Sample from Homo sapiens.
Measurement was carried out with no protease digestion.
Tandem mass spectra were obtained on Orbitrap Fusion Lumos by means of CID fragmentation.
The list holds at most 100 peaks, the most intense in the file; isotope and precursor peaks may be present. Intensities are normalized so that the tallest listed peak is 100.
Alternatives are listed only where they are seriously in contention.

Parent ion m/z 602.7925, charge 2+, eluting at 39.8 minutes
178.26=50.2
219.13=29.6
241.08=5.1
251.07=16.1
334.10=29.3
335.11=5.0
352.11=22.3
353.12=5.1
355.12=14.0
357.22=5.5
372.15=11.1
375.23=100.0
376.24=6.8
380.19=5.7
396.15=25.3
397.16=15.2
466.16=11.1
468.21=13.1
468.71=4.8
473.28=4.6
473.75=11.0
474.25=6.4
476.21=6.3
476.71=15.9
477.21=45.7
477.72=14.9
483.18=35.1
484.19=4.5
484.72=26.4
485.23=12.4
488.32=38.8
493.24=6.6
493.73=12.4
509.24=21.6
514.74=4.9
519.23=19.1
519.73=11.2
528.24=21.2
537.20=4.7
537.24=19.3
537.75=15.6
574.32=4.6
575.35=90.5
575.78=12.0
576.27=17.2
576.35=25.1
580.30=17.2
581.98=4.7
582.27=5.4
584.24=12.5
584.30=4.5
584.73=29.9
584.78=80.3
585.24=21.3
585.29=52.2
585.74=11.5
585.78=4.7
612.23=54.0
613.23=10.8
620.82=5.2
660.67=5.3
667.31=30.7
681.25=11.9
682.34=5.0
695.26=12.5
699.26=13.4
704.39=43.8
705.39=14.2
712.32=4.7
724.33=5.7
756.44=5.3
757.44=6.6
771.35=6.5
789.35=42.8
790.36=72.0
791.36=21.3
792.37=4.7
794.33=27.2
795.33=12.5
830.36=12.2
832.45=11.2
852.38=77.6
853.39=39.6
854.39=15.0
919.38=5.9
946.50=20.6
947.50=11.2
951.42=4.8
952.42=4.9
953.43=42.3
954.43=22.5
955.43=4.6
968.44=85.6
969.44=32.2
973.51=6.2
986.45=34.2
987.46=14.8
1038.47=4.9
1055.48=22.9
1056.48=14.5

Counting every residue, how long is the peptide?
10 residues.

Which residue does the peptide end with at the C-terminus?
Leucine or isoleucine (L/I)

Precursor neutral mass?
Computed: 1203.570 Da. Method: (m/z − 1.00728) × 2.

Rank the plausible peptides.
{"EENQESLRSL": "99%"}

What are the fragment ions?
y3 375.23 | y5 575.35 | b8-H2O 968.44 | b5-H2O 612.23 | y6 704.39 | y4 488.32 | b4-H2O 483.18 | b8 986.45 | b8-H2O isotope 969.44 | y2 219.13 | b8-H2O 2+ 484.72 | y5 isotope 576.35 | b9-H2O 1055.48 | b9-H2O 2+ 528.24 | y8 946.50 | b9 2+ 537.24 | b8 isotope 987.46 | b9-H2O isotope 1056.48 | y6 isotope 705.39 | b3-H2O 355.12 | b6-H2O 699.26 | b8-H2O 2+ isotope 485.23 | b8 2+ 493.73 | b7 830.36 | y7 832.45 | y8 isotope 947.50 | int. ENQ 372.15 | y8 2+ 473.75 | b5-H2O isotope 613.23 | y3 isotope 376.24 | y8 2+ isotope 474.25 | y3-H2O 357.22 | b2-H2O 241.08 | b4-H2O isotope 484.19